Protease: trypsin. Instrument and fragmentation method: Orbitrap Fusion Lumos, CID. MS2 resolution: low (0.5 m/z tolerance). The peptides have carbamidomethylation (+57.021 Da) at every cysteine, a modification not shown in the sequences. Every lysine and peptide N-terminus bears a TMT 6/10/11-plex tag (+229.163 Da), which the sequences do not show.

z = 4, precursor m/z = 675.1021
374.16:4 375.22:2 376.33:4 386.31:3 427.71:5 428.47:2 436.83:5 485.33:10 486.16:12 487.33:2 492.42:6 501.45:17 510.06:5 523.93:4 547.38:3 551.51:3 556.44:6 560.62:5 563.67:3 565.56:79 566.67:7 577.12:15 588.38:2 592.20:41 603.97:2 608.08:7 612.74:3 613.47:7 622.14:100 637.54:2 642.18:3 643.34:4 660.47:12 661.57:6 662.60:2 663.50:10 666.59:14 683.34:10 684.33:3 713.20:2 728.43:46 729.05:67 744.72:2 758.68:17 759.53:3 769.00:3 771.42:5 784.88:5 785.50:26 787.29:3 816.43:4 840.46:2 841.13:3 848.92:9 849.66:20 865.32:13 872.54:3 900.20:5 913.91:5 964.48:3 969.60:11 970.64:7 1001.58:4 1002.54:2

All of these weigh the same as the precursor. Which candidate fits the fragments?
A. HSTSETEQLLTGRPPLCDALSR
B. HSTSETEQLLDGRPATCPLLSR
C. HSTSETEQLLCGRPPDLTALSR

Answer: C
The counts of b and y ions that match are 21 for A, 19 for B and 30 for C.

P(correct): 0.99
Labelled peaks: 547.38 -> y5; 660.47 -> y6; 969.60 -> y9; 485.33 -> y9²⁺; 592.20 -> y11²⁺; 728.43 -> y13²⁺; 486.16 -> y13³⁺; 848.92 -> y15²⁺; 771.42 -> b5; 1001.58 -> b7; 501.45 -> b7²⁺; 565.56 -> b8²⁺; 622.14 -> b9²⁺; 758.68 -> b11²⁺; 865.32 -> b13²⁺; 577.12 -> b13³⁺; 661.57 -> y6 13C; 970.64 -> y9 13C; 1002.54 -> b7 13C